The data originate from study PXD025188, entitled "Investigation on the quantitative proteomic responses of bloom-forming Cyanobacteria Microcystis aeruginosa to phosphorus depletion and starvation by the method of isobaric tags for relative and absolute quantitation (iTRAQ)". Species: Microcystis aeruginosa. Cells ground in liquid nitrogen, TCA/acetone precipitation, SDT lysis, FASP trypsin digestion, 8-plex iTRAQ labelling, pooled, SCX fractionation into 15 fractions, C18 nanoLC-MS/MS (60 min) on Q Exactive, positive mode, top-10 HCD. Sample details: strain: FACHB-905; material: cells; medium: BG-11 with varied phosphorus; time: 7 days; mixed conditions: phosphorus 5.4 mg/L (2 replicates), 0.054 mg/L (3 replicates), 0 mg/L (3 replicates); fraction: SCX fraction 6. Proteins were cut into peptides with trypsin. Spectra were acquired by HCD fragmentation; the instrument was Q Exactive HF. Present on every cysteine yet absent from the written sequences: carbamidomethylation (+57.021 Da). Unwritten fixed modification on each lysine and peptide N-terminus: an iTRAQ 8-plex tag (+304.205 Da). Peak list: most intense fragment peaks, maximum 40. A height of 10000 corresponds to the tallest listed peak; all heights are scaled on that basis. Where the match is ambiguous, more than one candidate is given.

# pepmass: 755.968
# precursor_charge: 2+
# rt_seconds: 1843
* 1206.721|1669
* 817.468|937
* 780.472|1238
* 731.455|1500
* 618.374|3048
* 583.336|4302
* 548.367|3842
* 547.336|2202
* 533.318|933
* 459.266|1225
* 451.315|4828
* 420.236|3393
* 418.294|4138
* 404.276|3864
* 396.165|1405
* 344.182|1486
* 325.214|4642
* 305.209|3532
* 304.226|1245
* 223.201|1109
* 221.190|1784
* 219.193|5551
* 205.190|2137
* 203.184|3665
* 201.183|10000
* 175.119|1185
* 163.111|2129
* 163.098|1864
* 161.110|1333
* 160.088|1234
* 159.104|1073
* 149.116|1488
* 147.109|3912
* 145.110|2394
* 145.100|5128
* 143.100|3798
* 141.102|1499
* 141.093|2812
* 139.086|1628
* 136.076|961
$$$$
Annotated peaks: 451.315 = y1 +K | 780.472 = y4 +SLE | 418.294 = b1 +L | 547.336 = b2 +E | 618.374 = b3 +A | 731.455 = b4 +I | 305.209 = tag ion
First choice: LEAISLEK (0.98)
Monoisotopic mass: 1509.9228 Da
Intensity explained: 19%
Cleavages seen: 5 of 7
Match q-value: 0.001
Protein match: glutamate synthase (ferredoxin) (glsF, B0JJU1)
Position in protein: 716-723
Order not fixed by the main ion series: S5-E7